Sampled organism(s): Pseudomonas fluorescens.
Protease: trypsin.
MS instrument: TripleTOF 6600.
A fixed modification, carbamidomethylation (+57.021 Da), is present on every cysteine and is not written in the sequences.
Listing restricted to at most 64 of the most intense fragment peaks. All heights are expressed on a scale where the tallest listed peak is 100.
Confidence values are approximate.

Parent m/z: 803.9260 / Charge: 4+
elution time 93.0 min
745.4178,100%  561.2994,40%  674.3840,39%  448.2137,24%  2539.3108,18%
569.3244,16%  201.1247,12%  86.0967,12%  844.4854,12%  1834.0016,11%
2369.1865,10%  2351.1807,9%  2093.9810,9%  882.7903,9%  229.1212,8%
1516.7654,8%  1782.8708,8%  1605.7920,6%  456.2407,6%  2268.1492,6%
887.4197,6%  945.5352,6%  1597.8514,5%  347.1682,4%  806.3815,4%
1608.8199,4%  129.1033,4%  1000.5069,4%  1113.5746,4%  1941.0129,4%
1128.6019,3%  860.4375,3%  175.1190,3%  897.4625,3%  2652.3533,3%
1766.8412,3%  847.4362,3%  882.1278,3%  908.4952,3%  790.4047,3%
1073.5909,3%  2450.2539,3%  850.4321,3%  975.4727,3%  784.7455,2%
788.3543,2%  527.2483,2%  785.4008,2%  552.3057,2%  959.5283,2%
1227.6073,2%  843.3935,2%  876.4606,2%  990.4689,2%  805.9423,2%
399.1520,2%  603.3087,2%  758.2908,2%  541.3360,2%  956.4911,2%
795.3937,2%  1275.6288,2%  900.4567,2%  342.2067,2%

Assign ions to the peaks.
175.1190,y1 +R
347.1682,y3 +GD
448.2137,y4 +T
561.2994,y5 +L
674.3840,y6 +L
745.4178,y7 +A
844.4854,y8 +V
945.5352,y9 +T
1073.5909,y10 +Q
1275.6288,y12 +SD
1516.7654,y15 +PSG
882.1278,y26+++
229.1212,b2 +DL
342.2067,b3 +L
456.2407,b4 +N
569.3244,b5 +L
2268.1492,b22
2369.1865,b23 +T
790.4047,b23+++
2539.3108,b25 +VA
2652.3533,b26 +L
552.3057,b5-NH3
2351.1807,b23-H2O
2450.2539,b24-H2O
201.1247,a2
541.3360,a5
399.1520,int(PEGD)
527.2483,int(PEGDK)
86.0967,immonium L/I

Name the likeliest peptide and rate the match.
1. DLLNLPEGDKGFGVIKPSGSDQTVALLTGDR | almost certain

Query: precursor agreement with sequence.
The expected m/z is 803.9254, making the error +0.8 ppm.

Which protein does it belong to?
Sulfatase N-terminal domain-containing protein (A1D17_06620, A0A166ML58), residues 604 to 634 (other genes whose proteins hold it: 7).